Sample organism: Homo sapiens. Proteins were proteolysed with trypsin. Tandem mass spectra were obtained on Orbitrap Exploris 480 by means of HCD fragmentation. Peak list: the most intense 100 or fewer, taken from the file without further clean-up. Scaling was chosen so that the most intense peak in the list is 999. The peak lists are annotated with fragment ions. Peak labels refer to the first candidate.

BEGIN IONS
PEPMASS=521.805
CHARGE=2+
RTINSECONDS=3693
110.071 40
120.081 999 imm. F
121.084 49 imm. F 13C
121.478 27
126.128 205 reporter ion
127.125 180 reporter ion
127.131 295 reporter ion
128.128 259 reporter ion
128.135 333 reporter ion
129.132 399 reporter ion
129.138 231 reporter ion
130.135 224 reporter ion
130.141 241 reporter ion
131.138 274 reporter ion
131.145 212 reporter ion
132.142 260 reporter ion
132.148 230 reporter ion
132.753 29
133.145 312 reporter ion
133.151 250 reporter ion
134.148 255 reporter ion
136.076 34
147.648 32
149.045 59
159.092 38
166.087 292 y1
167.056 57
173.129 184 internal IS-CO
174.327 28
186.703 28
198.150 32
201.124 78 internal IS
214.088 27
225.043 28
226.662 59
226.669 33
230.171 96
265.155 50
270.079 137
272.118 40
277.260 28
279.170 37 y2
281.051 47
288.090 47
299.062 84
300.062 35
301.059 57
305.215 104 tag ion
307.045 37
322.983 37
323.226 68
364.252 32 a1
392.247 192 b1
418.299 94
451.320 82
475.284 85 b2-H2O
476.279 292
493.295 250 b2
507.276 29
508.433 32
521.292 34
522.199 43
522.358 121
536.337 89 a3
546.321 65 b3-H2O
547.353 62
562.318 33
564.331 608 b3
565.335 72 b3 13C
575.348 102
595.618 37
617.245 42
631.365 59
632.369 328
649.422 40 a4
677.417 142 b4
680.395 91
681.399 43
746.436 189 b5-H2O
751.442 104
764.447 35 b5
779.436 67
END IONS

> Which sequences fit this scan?
- [+304.2071]-STAISLF [firm, 99%]

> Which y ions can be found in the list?
y1 and y2.